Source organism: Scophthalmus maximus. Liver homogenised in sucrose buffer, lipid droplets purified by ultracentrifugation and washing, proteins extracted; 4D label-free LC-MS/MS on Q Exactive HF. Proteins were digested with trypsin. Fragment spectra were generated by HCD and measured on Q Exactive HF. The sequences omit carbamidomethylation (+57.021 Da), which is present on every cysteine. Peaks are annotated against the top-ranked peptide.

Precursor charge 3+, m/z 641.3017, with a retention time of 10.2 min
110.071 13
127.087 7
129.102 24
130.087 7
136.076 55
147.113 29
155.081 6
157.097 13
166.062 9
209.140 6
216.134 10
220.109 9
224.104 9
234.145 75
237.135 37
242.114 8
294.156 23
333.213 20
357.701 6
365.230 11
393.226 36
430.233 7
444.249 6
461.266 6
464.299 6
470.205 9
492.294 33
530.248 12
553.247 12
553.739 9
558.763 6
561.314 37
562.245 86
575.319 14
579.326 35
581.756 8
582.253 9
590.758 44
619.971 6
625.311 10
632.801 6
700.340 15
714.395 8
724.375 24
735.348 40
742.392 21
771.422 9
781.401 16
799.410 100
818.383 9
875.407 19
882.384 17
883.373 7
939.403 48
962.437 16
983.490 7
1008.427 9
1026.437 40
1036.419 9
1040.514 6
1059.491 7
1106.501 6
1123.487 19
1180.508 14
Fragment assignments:
799.410 b8
562.245 y10++
234.145 y2
136.076 immonium Y
939.403 y8
590.758 y11++
1026.437 y9
735.348 y6
237.135 b2
561.314 b6-H2O
393.226 b4
579.326 b6
492.294 b5
147.113 y1
724.375 b7-H2O
129.102 y1-H2O
294.156 b3
742.392 b7
333.213 y3
875.407 y8-CH4SO
1123.487 y10
882.384 y7
781.401 b8-H2O
962.437 y9-CH4SO
575.319 y5
1180.508 y11
157.097 internal GV
110.071 immonium H
553.247 y10-H2O++
530.248 y10-CH4SO++
365.230 a4
216.134 y2-H2O
470.205 y8++
818.383 y7-CH4SO
582.253 y11-H2O++ M+1
224.104 internal GPS-H2O
553.739 y10-NH3++
1008.427 y9-H2O
242.114 internal GPS
714.395 a7
581.756 y11-H2O++
130.087 y1-NH3
1059.491 y10-CH4SO
983.490 b10
127.087 internal GP-CO
464.299 a5
558.763 y11-CH4SO++
155.081 internal GP
209.140 a2
444.249 y4-NH3
1040.514 b11
619.971 p-CH4SO+++
461.266 y4
Rank 1: VHGVVSYGPSGM(ox)CNQVSK
Confidence: almost certain, 99%
Modified residues: oxidation on M12 | Calculated mass: 1920.8822 Da | Error: +0.5 ppm